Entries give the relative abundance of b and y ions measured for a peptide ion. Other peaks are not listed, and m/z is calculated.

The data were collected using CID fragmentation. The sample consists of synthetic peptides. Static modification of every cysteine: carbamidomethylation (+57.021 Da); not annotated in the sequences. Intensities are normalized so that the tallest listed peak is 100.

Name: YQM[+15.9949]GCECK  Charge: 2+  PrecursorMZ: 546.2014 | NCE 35
[800.274,100] "y6"
[292.129,42] "b2"
[653.238,42] "y5"
[464.670,14] "y7^2"
[439.165,14] "b3"
[307.143,14] "y2"
[945.290,8] "b7"
[785.259,8] "b6"
[436.186,5] "y3"
[400.640,4] "y6^2"
[596.217,3] "y4"
[656.217,2] "b5"
[298.612,2] "y4^2"
[928.332,1] "y7"

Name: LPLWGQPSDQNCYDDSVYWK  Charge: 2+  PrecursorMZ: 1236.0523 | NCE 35
[1776.717,100] "y14"
[695.388,42] "b6"
[994.499,31] "b9"
[1074.442,31] "y17^2"
[1179.510,26] "y19^2"
[1961.797,24] "y16"
[797.383,21] "y6"
[1477.605,20] "y11"
[682.356,20] "y5"
[888.862,17] "y14^2"
[1075.473,16] "y8"
[496.255,16] "y3"
[1349.547,14] "y10"
[1789.749,13] "b15"
[1130.984,13] "y18^2"
[1674.722,12] "b14"
[1122.558,10] "b10"
[912.410,10] "y7"
[510.307,9] "b4"
[1975.849,7] "b17"
[1592.632,6] "y12"
[981.402,5] "y16^2"
[1679.664,5] "y13"
[1559.695,5] "b13"
[1396.631,4] "b12"
[879.472,4] "b8"
[595.324,4] "y4"
[567.329,3] "b5"
[952.891,2] "y15^2"
[739.306,2] "y11^2"
[1876.781,1] "b16"
[1904.776,1] "y15"
[796.820,1] "y12^2"
[675.277,1] "y10^2"
[792.440,1] "b7"
[840.336,1] "y13^2"

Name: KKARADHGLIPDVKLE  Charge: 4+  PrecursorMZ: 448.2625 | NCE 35
[350.697,100] "y6^2"
[545.828,62] "b10^2"
[489.286,54] "b9^2"
[364.221,44] "b10^3"
[700.388,30] "y6"
[701.402,13] "b13^2"
[326.526,6] "b9^3"
[488.272,4] "y13^3"
[488.308,4] "y4"
[407.239,3] "y7^2"
[603.335,3] "y5"
[548.330,3] "b15^3"
[434.914,2] "b12^3"
[396.572,2] "b11^3"
[432.744,2] "b8^2"
[554.649,1] "y15^3"
[404.233,1] "b7^2"
[467.937,1] "b13^3"
[555.373,1] "b5"
[389.239,1] "y3"
[651.867,1] "b12^2"
[560.822,1] "y10^2"
[436.238,1] "y12^3"
[148.060,1] "y1"
[670.399,1] "b6"
[261.145,1] "y2"
[510.635,1] "b14^3"
[335.703,1] "b6^2"
[594.354,1] "b11^2"
[813.472,1] "y7"
[374.217,1] "y10^3"
[288.831,1] "b8^3"
[511.951,1] "y14^3"
[492.292,1] "y9^2"
[242.671,1] "b4^2"
[765.449,1] "b14^2"
[767.423,1] "y14^2"
[129.102,1] "b2^2"
[269.824,1] "b7^3"
[484.335,1] "b4"
[618.335,1] "y11^2"
[195.123,1] "y3^2"
[257.197,1] "b2"
[302.171,1] "y5^2"
[278.190,1] "b5^2"
[831.470,1] "y15^2"
[807.458,1] "b7"
[977.564,1] "b9"